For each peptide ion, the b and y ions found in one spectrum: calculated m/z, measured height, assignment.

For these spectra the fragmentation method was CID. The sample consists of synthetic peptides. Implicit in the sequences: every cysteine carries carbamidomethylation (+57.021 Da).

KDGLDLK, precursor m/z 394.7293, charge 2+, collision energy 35
    147.113 8 "y1"
    207.621 1 "b4++"
    244.129 5 "b2"
    260.197 100 "y2"
    273.168 1 "y5++"
    301.151 1 "b3"
    321.676 1 "b6++"
    330.682 4 "y6++"
    375.224 7 "y3"
    414.235 1 "b4"
    488.308 6 "y4"
    529.262 99 "b5"
    545.329 6 "y5"
    642.346 6 "b6"
    660.356 22 "y6"

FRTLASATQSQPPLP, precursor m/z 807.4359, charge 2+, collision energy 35
    229.155 1 "y2"
    304.177 1 "b2"
    326.207 2 "y3"
    405.224 1 "b3"
    423.260 37 "y4"
    518.309 1 "b4"
    532.280 1 "b10++"
    551.319 1 "y5"
    589.346 3 "b5"
    596.309 1 "b11++"
    638.351 1 "y6"
    644.836 2 "b12++"
    676.378 3 "b6"
    693.362 3 "b13++"
    733.902 1 "y14++"
    747.415 4 "b7"
    749.904 100 "b14++"
    766.409 1 "y7"
    848.462 2 "b8"
    867.457 2 "y8"
    938.494 1 "y9"
    976.521 4 "b9"
    1025.526 2 "y10"
    1063.553 3 "b10"
    1096.563 1 "y11"
    1191.612 52 "b11"
    1209.647 1 "y12"
    1288.664 1 "b12"
    1310.695 1 "y13"
    1385.717 1 "b13"
    1498.801 1 "b14"

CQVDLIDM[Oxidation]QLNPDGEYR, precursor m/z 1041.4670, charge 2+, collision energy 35
    289.096 1 "b2"
    338.182 7 "y2"
    388.165 3 "b3"
    467.225 2 "y3"
    482.230 1 "y8++"
    503.192 3 "b4"
    524.246 17 "y4"
    616.276 5 "b5"
    639.273 3 "y5"
    677.291 1 "y11++"
    729.360 9 "b6"
    736.326 100 "y6"
    790.375 1 "y13++"
    844.387 6 "b7"
    847.888 1 "y14++"
    850.369 48 "y7"
    897.422 1 "y15++"
    961.452 1 "y16++"
    963.453 11 "y8"
    991.422 5 "b8"
    1091.512 9 "y9"
    1119.481 8 "b9"
    1232.565 23 "b10"
    1238.547 13 "y10"
    1346.608 49 "b11"
    1353.574 44 "y11"
    1443.661 1 "b12"
    1466.658 13 "y12"
    1558.688 6 "b13"
    1579.742 6 "y13"
    1615.709 1 "b14"
    1694.769 8 "y14"
    1744.752 5 "b15"
    1793.837 3 "y15"
    1907.815 3 "b16"

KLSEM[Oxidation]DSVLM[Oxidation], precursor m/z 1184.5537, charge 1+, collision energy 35
    378.206 1 "y3"
    458.261 1 "b4"
    465.238 1 "y4"
    580.265 1 "y5"
    605.296 1 "b5"
    720.323 31 "b6"
    727.300 3 "y6"
    807.355 8 "b7"
    856.343 1 "y7"
    906.424 56 "b8"
    943.375 5 "y8"
    1019.508 100 "b9"
    1056.459 77 "y9"

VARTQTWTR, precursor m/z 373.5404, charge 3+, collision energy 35
    164.111 1 "b3++"
    171.113 13 "b2"
    175.119 5 "y1"
    214.634 2 "b4++"
    231.627 10 "y3++"
    276.167 34 "y2"
    278.664 20 "b5++"
    282.150 12 "y4++"
    327.214 4 "b3"
    329.188 19 "b6++"
    346.180 4 "y5++"
    396.704 2 "y6++"
    422.227 9 "b7++"
    428.262 5 "b4"
    462.246 65 "y3"
    472.751 2 "b8++"
    474.754 100 "y7++"
    510.273 94 "y8++"
    556.320 12 "b5"
    563.294 33 "y4"
    657.368 7 "b6"
    691.352 1 "y5"
    792.400 1 "y6"

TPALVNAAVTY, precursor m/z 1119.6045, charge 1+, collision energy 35
    382.197 1 "y3"
    383.229 2 "b4"
    453.234 1 "y4"
    482.297 8 "b5"
    524.271 1 "y5"
    596.340 5 "b6"
    638.314 4 "y6"
    667.377 13 "b7"
    737.383 3 "y7"
    738.414 27 "b8"
    837.483 100 "b9"
    850.467 1 "y8"
    921.504 14 "y9"
    938.531 42 "b10"
    1018.557 1 "y10"

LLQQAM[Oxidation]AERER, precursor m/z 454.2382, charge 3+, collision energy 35
    175.119 1 "y1"
    227.175 13 "b2"
    230.635 1 "y3++"
    295.156 1 "y4++"
    304.162 1 "y2"
    330.675 2 "y5++"
    355.234 3 "b3"
    404.193 4 "y6++"
    439.711 11 "y7++"
    460.263 1 "y3"
    483.293 1 "b4"
    503.740 19 "y8++"
    529.277 1 "b9++"
    554.330 1 "b5"
    567.770 100 "y9++"
    589.305 1 "y4"
    593.798 3 "b10++"
    624.312 17 "y10++"
    660.342 1 "y5"
    701.365 1 "b6"
    772.402 1 "b7"
    807.378 1 "y6"
    878.415 1 "y7"
    901.445 1 "b8"

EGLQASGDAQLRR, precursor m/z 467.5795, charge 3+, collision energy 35
    166.114 1 "y2++"
    175.119 1 "y1"
    187.071 1 "b2"
    222.656 1 "y3++"
    300.155 1 "b3"
    322.204 3 "y5++"
    331.220 1 "y2"
    379.717 1 "y6++"
    408.228 17 "y7++"
    428.214 1 "b4"
    444.304 1 "y3"
    451.744 62 "y8++"
    487.262 100 "y9++"
    499.251 1 "b5"
    551.292 16 "y10++"
    572.363 1 "y4"
    586.283 1 "b6"
    607.834 2 "y11++"
    613.810 1 "b12++"
    636.344 1 "y12++"
    643.305 1 "b7"
    643.400 1 "y5"
    758.332 1 "b8"
    758.427 1 "y6"

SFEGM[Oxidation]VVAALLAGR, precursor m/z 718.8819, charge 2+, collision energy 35
    232.140 16 "y2"
    235.108 10 "b2"
    303.178 36 "y3"
    336.214 1 "y7++"
    364.150 6 "b3"
    416.262 69 "y4"
    421.172 3 "b4"
    435.282 1 "y9++"
    508.800 1 "y10++"
    529.346 53 "y5"
    537.310 1 "y11++"
    568.207 10 "b5"
    600.383 55 "y6"
    601.832 32 "y12++"
    667.276 31 "b6"
    671.420 100 "y7"
    675.366 4 "y13++"
    766.344 26 "b7"
    770.488 95 "y8"
    837.381 20 "b8"
    869.557 44 "y9"
    908.418 20 "b9"
    1016.592 12 "y10"
    1021.502 38 "b10"
    1073.614 45 "y11"
    1134.586 30 "b11"
    1202.656 17 "y12"
    1205.623 22 "b12"
    1262.645 3 "b13"

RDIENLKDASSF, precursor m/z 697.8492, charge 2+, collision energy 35
    253.118 8 "y2"
    272.135 14 "b2"
    340.150 4 "y3"
    371.198 1 "b6++"
    384.200 9 "y7++"
    385.219 10 "b3"
    411.187 3 "y4"
    435.246 3 "b7++"
    441.222 1 "y8++"
    492.759 26 "b8++"
    505.743 3 "y9++"
    514.262 44 "b4"
    526.214 3 "y5"
    528.278 35 "b9++"
    571.794 16 "b10++"
    615.310 14 "b11++"
    628.305 37 "b5"
    654.309 21 "y6"
    741.389 100 "b6"
    767.393 7 "y7"
    869.484 66 "b7"
    881.436 8 "y8"
    984.511 32 "b8"
    1010.479 2 "y9"
    1055.548 12 "b9"
    1123.563 8 "y10"
    1142.580 3 "b10"
    1229.612 1 "b11"
    1238.590 1 "y11"

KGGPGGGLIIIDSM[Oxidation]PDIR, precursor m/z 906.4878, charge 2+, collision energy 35
    288.203 50 "y2"
    340.198 1 "b4"
    369.219 1 "b9++"
    397.219 2 "b5"
    403.230 1 "y3"
    454.241 4 "b6"
    482.303 1 "b11++"
    500.283 12 "y4"
    511.262 3 "b7"
    538.276 1 "y9++"
    583.332 4 "b13++"
    624.346 11 "b8"
    647.318 4 "y5"
    651.360 1 "y11++"
    705.376 3 "b15++"
    708.382 1 "y13++"
    734.350 76 "y6"
    737.430 25 "b9"
    762.890 1 "b16++"
    785.419 22 "y15++"
    813.930 14 "y16++"
    819.432 2 "b17++"
    842.440 15 "y17++"
    849.377 27 "y7"
    850.515 28 "b10"
    962.461 29 "y8"
    963.599 26 "b11"
    1075.545 38 "y9"
    1078.625 100 "b12"
    1165.658 4 "b13"
    1188.629 23 "y10"
    1301.713 5 "y11"
    1312.693 10 "b14"
    1358.735 6 "y12"
    1409.746 1 "b15"
    1415.756 5 "y13"
    1472.778 2 "y14"
    1524.773 47 "b16"
    1569.830 2 "y15"
    1626.852 1 "y16"
    1637.857 4 "b17"
    1683.873 2 "y17"

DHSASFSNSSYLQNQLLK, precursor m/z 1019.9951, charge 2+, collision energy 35
    340.125 19 "b3"
    373.281 13 "y3"
    411.162 14 "b4"
    467.188 3 "b9++"
    498.194 17 "b5"
    501.340 10 "y4"
    592.236 6 "b11++"
    597.330 10 "y10++"
    615.382 52 "y5"
    645.263 23 "b6"
    654.351 1 "y11++"
    732.295 20 "b7"
    743.441 82 "y6"
    769.829 3 "b14++"
    771.402 6 "y13++"
    833.858 16 "b15++"
    846.338 29 "b8"
    856.525 79 "y7"
    893.952 17 "y16++"
    933.370 23 "b9"
    946.942 23 "b17++"
    962.482 89 "y17++"
    1106.620 45 "y9"
    1183.465 38 "b11"
    1193.652 50 "y10"
    1296.549 46 "b12"
    1307.695 51 "y11"
    1394.727 100 "y12"
    1424.608 48 "b13"
    1538.651 13 "b14"
    1541.796 53 "y13"
    1628.828 54 "y14"
    1666.709 12 "b15"
    1699.865 35 "y15"
    1779.793 7 "b16"
    1786.897 53 "y16"
    1892.877 4 "b17"

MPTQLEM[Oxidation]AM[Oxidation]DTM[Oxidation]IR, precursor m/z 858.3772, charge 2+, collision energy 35
    288.203 8 "y2"
    330.148 7 "b3"
    435.196 16 "y7++"
    435.238 16 "y3"
    458.207 23 "b4"
    508.714 2 "y8++"
    536.286 69 "y4"
    571.291 29 "b5"
    573.235 2 "y9++"
    629.777 1 "y10++"
    651.313 35 "y5"
    693.807 11 "y11++"
    700.333 30 "b6"
    744.331 38 "y12++"
    792.857 73 "y13++"
    798.348 43 "y6"
    847.369 13 "b7"
    869.386 35 "y7"
    918.406 21 "b8"
    1016.421 71 "y8"
    1065.441 16 "b9"
    1145.464 100 "y9"
    1180.468 50 "b10"
    1258.548 63 "y10"
    1281.516 9 "b11"
    1386.606 16 "y11"
    1428.551 6 "b12"
    1487.654 16 "y12"
    1541.635 15 "b13"
    1584.707 2 "y13"